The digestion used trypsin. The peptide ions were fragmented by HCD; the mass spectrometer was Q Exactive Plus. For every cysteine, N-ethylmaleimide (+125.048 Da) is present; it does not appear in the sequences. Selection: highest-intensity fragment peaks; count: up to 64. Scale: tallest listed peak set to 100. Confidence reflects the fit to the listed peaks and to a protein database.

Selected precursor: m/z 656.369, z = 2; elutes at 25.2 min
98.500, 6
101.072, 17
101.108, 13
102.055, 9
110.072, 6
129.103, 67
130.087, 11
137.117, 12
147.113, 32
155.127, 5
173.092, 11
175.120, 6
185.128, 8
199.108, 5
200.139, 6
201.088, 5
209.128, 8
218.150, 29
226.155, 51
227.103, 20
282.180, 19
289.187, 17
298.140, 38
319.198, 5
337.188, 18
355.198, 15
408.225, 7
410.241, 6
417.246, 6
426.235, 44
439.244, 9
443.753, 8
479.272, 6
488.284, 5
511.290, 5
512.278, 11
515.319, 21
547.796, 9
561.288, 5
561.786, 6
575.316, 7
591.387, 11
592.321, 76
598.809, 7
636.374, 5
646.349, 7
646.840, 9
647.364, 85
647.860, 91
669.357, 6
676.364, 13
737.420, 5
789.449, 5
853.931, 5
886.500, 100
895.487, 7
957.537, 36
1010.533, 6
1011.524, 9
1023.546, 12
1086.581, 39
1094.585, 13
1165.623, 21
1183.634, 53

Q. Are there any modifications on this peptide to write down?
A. Negative.

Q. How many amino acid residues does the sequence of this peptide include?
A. Residues: 13.

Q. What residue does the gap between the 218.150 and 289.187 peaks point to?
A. Peak-to-peak difference 71.037; matches alanine (A), residue mass 71.037.

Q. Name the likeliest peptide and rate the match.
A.
1. KPEAPLTSAQAAK: 0.99

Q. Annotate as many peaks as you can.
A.
- imm(Q), 101.072
- a1, 101.108
- imm(E), 102.055
- y1-18, 129.103
- y1-17, 130.087
- y1, 147.113
- internal EA-28, 173.092
- internal PE-28, 199.108
- y2-18, 200.139
- internal EA, 201.088
- b2-17, 209.128
- y2, 218.150
- b2, 226.155
- internal PE, 227.103
- internal APL, 282.180
- y3, 289.187
- internal PEA, 298.140
- b3-18, 337.188
- b3, 355.198
- b4-18, 408.225
- y4, 417.246
- b4, 426.235
- b9-18^2+, 439.244
- y9^2+, 443.753
- y10^2+, 479.272
- y5, 488.284
- b10^2+, 512.278
- b11^2+, 547.796
- y6, 575.316
- y12^2+, 592.321
- b6, 636.374
- precursor-18^2+, 647.364
- precursor-17^2+, 647.860
- y7, 676.364
- b7, 737.420
- y8, 789.449
- y9, 886.500
- b9, 895.487
- y10, 957.537
- b10, 1023.546
- y11, 1086.581
- b11, 1094.585
- b12, 1165.623
- y12, 1183.634

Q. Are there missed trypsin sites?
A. Missed sites: 0.